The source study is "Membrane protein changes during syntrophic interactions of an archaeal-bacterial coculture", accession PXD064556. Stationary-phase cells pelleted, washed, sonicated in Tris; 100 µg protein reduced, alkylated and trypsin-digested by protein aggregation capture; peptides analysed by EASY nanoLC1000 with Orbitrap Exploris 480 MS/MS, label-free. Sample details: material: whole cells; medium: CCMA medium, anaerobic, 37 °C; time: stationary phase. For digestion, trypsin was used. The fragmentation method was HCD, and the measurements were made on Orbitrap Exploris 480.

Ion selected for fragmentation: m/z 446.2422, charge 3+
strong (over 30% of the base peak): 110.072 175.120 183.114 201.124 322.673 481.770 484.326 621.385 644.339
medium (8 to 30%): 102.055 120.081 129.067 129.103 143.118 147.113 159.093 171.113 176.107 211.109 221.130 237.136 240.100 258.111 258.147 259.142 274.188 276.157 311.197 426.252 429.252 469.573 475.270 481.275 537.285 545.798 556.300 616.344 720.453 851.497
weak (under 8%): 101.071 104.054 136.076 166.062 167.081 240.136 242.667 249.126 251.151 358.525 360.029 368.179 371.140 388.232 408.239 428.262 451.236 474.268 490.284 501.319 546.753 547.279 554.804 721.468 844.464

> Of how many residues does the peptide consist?
Its length is 11 residues.

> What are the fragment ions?
101.071: imm Q; 102.055: a1; 104.054: imm M; 110.072: imm H; 175.120: y1; 201.124: a2; 211.109: b2-H2O; 237.136: int. VH; 240.100: int. EQ-H2O; 242.667: y4(2+); 258.111: int. EQ; 274.188: y2; 311.197: y5(2+); 368.179: int. MVH; 426.252: y7(2+); 481.770: y8-NH3(2+); 484.326: y4; 490.284: y8(2+); 545.798: y9-H2O(2+); 554.804: y9(2+); 621.385: y5; 720.453: y6; 851.497: y7

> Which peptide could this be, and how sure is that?
EVEQMVHPLVR (prob. 99%)

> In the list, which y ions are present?
y1, y2, y4, y5, y6, y7, y8 and y9.

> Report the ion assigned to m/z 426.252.
The ion observed at m/z 426.252 is y7(2+). It represents the last 7 residues (MVHPLVR), charge 2+.

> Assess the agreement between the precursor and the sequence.
The m/z calculates to 446.2396, so the error is +5.9 ppm.